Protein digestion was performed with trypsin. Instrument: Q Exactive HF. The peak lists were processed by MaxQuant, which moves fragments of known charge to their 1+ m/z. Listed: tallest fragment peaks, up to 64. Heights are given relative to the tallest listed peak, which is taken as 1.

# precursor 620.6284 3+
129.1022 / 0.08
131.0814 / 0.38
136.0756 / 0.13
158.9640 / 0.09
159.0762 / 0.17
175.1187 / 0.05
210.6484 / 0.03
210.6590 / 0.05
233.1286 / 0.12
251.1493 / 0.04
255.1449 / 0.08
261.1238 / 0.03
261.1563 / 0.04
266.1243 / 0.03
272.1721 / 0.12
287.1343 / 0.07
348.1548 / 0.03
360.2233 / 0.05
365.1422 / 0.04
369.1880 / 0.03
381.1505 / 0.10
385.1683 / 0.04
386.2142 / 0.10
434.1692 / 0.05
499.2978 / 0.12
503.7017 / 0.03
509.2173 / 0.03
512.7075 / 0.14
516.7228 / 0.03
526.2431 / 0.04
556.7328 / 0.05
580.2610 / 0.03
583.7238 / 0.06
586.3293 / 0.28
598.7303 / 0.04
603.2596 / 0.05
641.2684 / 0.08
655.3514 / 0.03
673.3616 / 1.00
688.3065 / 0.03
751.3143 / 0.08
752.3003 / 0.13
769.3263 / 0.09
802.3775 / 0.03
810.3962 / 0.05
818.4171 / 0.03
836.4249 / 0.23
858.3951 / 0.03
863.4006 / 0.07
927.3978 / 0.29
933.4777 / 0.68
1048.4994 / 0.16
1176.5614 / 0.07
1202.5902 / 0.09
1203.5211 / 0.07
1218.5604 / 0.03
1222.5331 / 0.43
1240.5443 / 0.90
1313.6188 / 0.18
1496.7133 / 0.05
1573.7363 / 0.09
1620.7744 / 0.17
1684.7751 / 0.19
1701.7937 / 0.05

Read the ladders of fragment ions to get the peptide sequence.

Precursor at m/z 620.6284 and 3+, hence neutral mass 1858.863 Da.

y series, read from the C-terminus, beginning at water plus a proton (19.018):
y1 175.1187: +156.1009 = R
y2 272.1721: +97.0534 = P
y3 386.2142: +114.0421 = N
y4 499.2978: +113.0836 = L/I
y5 586.3293: +87.0315 = S
y6 673.3616: +87.0323 = S
y7 836.4249: +163.0633 = Y
y8 933.4777: +97.0528 = P
y9 1048.4994: +115.0217 = D
y10 1176.5614: +128.0620 = Q
y11 1313.6188: +137.0574 = H
y13 1573.7363: +260.1175 = possibly L/I + M(+15.99), or P + Y (order not shown)
y14 1701.7937: +128.0574 = Q
What remains between the final y ion and the whole peptide (MH+)? 158.08 = possibly A + S, or G + T (order not shown)

Series: b; read from: N-terminus; start: a proton (1.007):
b2 159.0762: +158.0689 = possibly A + S, or G + T (order not shown)
b3 287.1343: +128.0581 = Q
b4 434.1692: +147.0349 = M(+15.99)
b(n) 927.3978: +493.2286 = an unread stretch

Given the precursor mass, the b ion at 434.1692 and the y ion at 1313.6188 break bonds that are 113.09 apart: L/I

What the steps support is {158.0689}QM(ox)LHQDPYSSLNPR; they leave the rest open. L stands for leucine or isoleucine, which have the same mass.

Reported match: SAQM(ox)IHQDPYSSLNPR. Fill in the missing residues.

The gap of 158.0689 is SA, calculated 158.069.
Its calculated mass is 1858.863 Da, and the precursor gives 1858.863.

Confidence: 0.99
Ion assignments:
ion	m/z
y1 +R	175.1187
y2 +P	272.1721
y3 +N	386.2142
y4 +L	499.2978
y5 +S	586.3293
y6 +S	673.3616
y7 +Y	836.4249
y8 +P	933.4777
y9 +D	1048.4994
y10 +Q	1176.5614
y11 +H	1313.6188
y13 +M(ox)I	1573.7363
y14 +Q	1701.7937
b2 +SA	159.0762
b3 +Q	287.1343
b4 +M(ox)	434.1692
b8	927.3978
y2-17	255.1449
y3-17	369.1880
y6-18	655.3514
y7-18	818.4171
y14-17	1684.7751
b8-64	863.4006
a2	131.0814
internal IH	251.1493
internal M(ox)I	261.1238
internal HQ	266.1243
internal PYS	348.1548
internal HQD	381.1505
internal QM(ox)IH	526.2431
imm(Y)	136.0756